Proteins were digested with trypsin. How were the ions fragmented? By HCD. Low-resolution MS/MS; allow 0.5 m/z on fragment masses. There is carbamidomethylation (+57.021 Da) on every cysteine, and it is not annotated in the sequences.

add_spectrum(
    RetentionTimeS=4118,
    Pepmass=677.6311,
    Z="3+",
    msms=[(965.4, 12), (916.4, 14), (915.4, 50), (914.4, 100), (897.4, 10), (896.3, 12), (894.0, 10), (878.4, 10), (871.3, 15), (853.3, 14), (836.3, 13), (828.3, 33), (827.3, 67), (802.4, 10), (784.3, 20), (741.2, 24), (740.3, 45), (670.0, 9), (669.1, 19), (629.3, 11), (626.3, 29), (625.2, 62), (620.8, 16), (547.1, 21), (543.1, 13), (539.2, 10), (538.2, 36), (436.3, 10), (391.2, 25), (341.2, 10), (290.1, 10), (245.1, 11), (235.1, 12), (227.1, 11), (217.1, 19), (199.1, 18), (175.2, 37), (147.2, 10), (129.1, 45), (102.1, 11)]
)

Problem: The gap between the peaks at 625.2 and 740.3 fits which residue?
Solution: The difference is 115.1, which corresponds to aspartate (D), residue mass 115.0.

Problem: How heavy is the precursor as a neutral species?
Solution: Evaluating 3 × (m/z − 1.00728) gives 2029.871 Da.

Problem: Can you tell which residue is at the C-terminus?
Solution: Arginine, i.e. R.

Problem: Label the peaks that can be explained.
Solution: {"102.1": "a1", "175.2": "y1", "217.1": "a2", "227.1": "b2-18", "245.1": "b2", "290.1": "y2", "391.2": "y3", "538.2": "y4", "539.2": "y4 M+1", "543.1": "b5-18", "625.2": "y5", "626.3": "y5 M+1", "740.3": "y6", "741.2": "y6 M+1", "784.3": "b7-18 or y14-18^2", "802.4": "b7", "827.3": "y7", "828.3": "y7 M+1", "871.3": "b16^2 or b8-18", "894.0": "y16^2", "896.3": "y8-18", "914.4": "y8", "915.4": "y8 M+1"}

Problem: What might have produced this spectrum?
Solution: EDSNDKISEVSSDSFTDR
Conf.: 0.99

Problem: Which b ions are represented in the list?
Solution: b2 and b7.

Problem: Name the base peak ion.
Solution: m/z 914.4 corresponds to y8, i.e. the last 8 residues (SSDSFTDR), charge 1+.

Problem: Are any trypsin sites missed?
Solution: Count: 1. Location: after K6.